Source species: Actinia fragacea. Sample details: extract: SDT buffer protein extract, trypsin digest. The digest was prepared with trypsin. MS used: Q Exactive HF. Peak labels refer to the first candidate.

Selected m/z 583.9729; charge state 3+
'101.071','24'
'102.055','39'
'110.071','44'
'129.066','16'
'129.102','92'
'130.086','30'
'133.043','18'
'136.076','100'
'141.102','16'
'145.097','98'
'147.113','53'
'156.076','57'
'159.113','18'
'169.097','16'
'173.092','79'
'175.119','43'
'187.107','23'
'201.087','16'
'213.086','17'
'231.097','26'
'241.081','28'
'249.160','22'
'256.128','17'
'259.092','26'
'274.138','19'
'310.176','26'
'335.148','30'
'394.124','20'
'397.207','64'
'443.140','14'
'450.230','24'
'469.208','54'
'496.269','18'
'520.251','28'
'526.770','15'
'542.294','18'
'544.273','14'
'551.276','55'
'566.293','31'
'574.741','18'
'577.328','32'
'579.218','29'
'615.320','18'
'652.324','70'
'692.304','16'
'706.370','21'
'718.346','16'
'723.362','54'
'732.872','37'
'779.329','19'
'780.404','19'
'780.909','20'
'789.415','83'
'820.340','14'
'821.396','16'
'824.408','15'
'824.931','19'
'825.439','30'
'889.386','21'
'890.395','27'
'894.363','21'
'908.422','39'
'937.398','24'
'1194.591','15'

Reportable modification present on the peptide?
No, none to report.

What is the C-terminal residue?
Residue: arginine (R).

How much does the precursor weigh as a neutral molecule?
1748.897 Da, from (m/z − 1.00728) × 3.

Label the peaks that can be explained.
m/z 145.097: a2
m/z 173.092: b2
m/z 175.119: y1
m/z 256.128: internal ATT-H2O
m/z 274.138: internal ATT
m/z 450.230: y4
m/z 551.276: y5
m/z 652.324: y6
m/z 723.362: y7
m/z 732.872: y14 2+
m/z 780.404: y15-H2O 2+
m/z 780.909: y15-H2O 2+ isotope
m/z 789.415: y15 2+
m/z 824.408: y8
m/z 824.931: y16 2+
m/z 825.439: y16 2+ isotope
m/z 908.422: y9-NH3
m/z 1194.591: y12

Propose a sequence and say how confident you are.
TALNRPATTTATTTSSR [99%]